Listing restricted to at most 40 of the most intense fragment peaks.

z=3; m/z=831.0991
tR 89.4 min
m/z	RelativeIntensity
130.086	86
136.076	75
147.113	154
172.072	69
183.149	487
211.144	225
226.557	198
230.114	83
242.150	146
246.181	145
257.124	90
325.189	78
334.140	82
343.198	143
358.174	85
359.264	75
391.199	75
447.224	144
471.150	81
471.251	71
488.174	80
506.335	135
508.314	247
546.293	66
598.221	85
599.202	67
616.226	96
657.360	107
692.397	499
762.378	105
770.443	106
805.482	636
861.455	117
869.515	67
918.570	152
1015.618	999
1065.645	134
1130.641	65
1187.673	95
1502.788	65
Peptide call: GALTQQYVQGGSNGDPILGEFLVK, 0.99
Mods: none
Elemental formula: C111H175N29O36
Mass error: +0.0 ppm
Explained intensity: 85%
Bond coverage: 16 of 23
Residues whose order the peaks leave open: G1-L3, Q6-Y7, G10-N13, G19-E20
Interpreted peaks: 130.09 (y1-NH3); 136.08 (immonium Y); 147.11 (y1); 172.07 (int NG); 183.15 (int PI-CO); 211.14 (int PI); 230.11 (int TQ); 242.15 (b3); 246.18 (y2); 257.12 (int QQ); 325.19 (b4-H2O); 334.14 (int GEF); 343.20 (b4); 358.17 (int TQQ); 359.26 (y3); 391.20 (int QYV); 447.22 (int LGEF); 471.25 (b5); 506.34 (y4); 508.31 (y9^2); 657.36 (int PILGEF); 692.40 (y6); 762.38 (b7); 805.48 (y7); 861.46 (b8); 918.57 (y8); 1015.62 (y9); 1130.64 (y10); 1187.67 (y11); 1502.79 (y15)

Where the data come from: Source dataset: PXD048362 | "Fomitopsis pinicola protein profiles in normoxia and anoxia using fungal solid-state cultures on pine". The sample comes from Fomitopsis pinicola. The peptides result from digestion with trypsin. MS used: Orbitrap Exploris 480.